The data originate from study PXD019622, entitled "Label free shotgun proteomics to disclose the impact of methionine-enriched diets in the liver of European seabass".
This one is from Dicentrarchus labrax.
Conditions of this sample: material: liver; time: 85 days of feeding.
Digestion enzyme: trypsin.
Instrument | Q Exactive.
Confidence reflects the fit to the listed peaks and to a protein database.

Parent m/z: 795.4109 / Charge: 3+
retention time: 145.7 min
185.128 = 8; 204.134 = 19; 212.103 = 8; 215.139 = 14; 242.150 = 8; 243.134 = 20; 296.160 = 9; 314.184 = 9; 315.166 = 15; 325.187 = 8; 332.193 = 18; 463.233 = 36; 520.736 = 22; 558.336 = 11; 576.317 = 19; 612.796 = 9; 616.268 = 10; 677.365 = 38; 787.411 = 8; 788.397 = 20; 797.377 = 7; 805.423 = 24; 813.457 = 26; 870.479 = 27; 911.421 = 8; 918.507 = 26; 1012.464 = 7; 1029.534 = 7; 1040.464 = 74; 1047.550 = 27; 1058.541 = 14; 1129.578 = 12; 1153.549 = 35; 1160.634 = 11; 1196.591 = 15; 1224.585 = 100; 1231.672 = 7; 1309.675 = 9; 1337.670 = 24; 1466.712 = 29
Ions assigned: 204.134 is y2, 332.193 is y3, 463.233 is y4, 576.317 is y5, 677.365 is y6, 805.423 is y7, 918.507 is y8, 1047.550 is y9, 1160.634 is y10, 1231.672 is y11, 296.160 is b3, 797.377 is b7, 911.421 is b8, 1040.464 is b9, 520.736 is b9^2+, 1153.549 is b10, 1224.585 is b11, 612.796 is b11^2+, 1337.670 is b12, 1466.712 is b13, 314.184 is y3-H2O, 315.166 is y3-NH3, 787.411 is y7-H2O, 788.397 is y7-NH3, 1029.534 is y9-H2O, 1012.464 is a9, 1196.591 is a11, 1309.675 is a12, 185.128 is int. AL, 215.139 is int. TL, 242.150 is int. LQ, 243.134 is int. LE
Ranking:
1. (pyro)-QALESERNELAIELQTLMQGK, probability 99%
Modifications: cyclisation to pyroglutamate on the N-terminus; Error: +2.3 ppm; Matched intensity: 86%; Cleavages seen: 14 of 20; Taxon: Dicentrarchus labrax